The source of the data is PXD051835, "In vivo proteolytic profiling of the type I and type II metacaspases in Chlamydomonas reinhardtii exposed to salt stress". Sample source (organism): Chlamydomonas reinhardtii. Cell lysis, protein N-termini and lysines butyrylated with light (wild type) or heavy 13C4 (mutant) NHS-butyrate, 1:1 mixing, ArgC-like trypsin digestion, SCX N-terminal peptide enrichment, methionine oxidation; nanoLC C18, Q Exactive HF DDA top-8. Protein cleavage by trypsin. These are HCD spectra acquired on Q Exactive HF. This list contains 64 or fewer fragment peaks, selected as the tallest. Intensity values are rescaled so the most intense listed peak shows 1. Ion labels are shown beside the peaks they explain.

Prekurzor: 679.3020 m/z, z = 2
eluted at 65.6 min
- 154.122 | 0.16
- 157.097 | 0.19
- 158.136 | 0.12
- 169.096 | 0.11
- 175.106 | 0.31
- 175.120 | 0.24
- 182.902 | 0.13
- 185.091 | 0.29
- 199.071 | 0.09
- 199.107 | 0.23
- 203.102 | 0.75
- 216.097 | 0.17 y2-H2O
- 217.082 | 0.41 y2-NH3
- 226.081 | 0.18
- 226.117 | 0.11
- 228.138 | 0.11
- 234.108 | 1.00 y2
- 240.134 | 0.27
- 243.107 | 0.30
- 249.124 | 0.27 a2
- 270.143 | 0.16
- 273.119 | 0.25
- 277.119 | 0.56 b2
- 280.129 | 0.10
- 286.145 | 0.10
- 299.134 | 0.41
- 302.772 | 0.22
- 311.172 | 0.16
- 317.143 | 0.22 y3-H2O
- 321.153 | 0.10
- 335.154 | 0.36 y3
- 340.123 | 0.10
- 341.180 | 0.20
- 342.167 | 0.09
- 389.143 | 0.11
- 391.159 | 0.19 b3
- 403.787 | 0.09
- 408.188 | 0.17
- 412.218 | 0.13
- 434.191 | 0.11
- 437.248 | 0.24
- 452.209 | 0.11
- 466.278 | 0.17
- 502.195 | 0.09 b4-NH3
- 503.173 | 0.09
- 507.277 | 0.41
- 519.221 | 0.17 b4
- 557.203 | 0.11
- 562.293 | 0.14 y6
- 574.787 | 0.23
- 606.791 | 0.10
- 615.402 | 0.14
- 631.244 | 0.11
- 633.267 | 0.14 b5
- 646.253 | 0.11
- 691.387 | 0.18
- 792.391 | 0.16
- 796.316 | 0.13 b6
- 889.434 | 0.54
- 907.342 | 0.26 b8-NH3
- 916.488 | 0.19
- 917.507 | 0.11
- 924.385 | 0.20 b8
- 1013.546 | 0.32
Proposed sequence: FENQNYAGVTTN, probability 0.99
Mods: none
Explained intensity: 31%
Protein: Photosystem I reaction center subunit IV, chloroplastic (PSAE, P12352)
Position in protein: 75-86
Protein's organism: Chlamydomonas reinhardtii